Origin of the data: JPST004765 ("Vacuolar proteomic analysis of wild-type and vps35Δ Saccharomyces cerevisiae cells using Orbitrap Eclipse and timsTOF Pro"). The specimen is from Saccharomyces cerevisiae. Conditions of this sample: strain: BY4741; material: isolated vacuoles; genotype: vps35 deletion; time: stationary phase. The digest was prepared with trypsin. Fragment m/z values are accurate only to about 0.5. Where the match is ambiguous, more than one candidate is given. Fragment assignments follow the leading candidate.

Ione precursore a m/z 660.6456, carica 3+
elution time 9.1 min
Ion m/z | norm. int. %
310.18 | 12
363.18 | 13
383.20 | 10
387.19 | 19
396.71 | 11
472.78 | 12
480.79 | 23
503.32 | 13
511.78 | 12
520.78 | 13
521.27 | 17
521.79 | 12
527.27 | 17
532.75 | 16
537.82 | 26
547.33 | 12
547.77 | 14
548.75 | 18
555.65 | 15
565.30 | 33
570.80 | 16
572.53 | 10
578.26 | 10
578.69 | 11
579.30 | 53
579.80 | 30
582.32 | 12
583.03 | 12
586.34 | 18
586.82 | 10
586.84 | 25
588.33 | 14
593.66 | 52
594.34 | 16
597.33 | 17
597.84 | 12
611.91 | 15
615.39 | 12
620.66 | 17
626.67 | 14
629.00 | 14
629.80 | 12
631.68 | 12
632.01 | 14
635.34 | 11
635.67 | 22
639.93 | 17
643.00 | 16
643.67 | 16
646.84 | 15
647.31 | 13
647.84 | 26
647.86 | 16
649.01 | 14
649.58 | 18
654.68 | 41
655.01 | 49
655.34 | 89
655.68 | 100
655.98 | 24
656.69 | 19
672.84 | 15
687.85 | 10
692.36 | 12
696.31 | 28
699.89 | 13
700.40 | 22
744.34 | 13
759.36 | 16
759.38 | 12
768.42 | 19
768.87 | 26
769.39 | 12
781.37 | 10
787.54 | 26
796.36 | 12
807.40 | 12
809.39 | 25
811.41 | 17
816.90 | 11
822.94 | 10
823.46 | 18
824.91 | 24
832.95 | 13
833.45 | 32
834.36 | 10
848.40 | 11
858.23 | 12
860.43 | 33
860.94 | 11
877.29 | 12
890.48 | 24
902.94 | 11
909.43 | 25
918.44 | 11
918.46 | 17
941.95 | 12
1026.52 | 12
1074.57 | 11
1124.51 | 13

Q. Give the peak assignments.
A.
823.46 y7
480.79 y8^2+
1074.57 y9
537.82 y9^2+
586.34 y10^2+
643.00 y11^2+
699.89 y12^2+
832.95 y14^2+
593.66 y15^3+
582.32 b5
696.31 b6
809.39 b7
579.30 b10^2+
824.91 b14^2+
860.43 b15^2+
768.42 y13^2+ or b13^2+
655.01 parent-H2O^3+

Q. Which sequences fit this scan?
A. SNNEHNLPNHYTNLANK (confident)

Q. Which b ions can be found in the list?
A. b5, b6, b7, b10, b14 and b15.

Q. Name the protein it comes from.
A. Casein kinase I homolog 3 (YCK3, P39962), residues 468 to 484.

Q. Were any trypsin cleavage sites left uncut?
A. It has none.

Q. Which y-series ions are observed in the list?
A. y7, y8, y9, y10, y11, y12, y14 and y15.